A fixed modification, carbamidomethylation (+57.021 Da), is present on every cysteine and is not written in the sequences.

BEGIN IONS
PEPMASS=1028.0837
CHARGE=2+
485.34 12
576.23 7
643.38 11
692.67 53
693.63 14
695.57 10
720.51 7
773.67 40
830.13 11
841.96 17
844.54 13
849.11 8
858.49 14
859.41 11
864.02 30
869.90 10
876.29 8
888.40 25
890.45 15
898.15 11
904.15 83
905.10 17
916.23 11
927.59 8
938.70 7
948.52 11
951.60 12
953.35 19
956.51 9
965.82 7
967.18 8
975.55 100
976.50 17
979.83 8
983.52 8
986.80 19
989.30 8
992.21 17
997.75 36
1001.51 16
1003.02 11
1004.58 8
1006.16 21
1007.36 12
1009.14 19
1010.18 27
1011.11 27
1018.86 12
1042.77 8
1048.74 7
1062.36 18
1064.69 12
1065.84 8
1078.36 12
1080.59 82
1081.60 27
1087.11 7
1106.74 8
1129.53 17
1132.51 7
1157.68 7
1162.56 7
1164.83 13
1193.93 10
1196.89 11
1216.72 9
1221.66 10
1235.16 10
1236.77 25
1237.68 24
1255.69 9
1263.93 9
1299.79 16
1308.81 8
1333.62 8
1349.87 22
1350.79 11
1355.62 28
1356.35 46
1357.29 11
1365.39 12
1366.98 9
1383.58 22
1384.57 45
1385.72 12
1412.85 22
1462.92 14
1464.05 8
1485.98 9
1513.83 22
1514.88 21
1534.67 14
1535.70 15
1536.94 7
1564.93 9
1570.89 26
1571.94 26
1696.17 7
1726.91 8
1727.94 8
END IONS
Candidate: SGLAYTILRPGGLLTGPPSGK - confident, 99%
PTMs: none
Molecular formula: C93H155N25O27
Monoisotopic mass: 2054.1524 Da
Precursor error: +0.2 ppm
Taxon: Ceratopteris richardii
Interpreted peaks: 975.55: b9; 1080.59: y12; 773.67: y16-H2O++; 864.02: y17++; 1081.60: y12 isotope; 1571.94: b16 isotope; 1570.89: b16; 1236.77: y13; 1237.68: y13 isotope; 1513.83: b15; 1412.85: b14; 1349.87: y14; 1514.88: b15 isotope; 976.50: b9 isotope; 1299.79: b13; 1462.92: y15; 485.34: y5; 643.38: y7; 1350.79: y14 isotope; 1726.91: y17; 1727.94: y17 isotope; 983.52: y11; 1464.05: y15 isotope; 576.23: b6-NH3

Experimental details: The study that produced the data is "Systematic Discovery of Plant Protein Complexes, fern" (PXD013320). The sample originates from Ceratopteris richardii. Conditions of this sample: run type: fraction series; material: frond extract; extract: native extract, size exclusion chromatography. The enzyme used for digestion was trypsin. The mass spectrometer used for acquisition was Orbitrap Fusion. The fragment scans are low resolution (about ±0.5 m/z).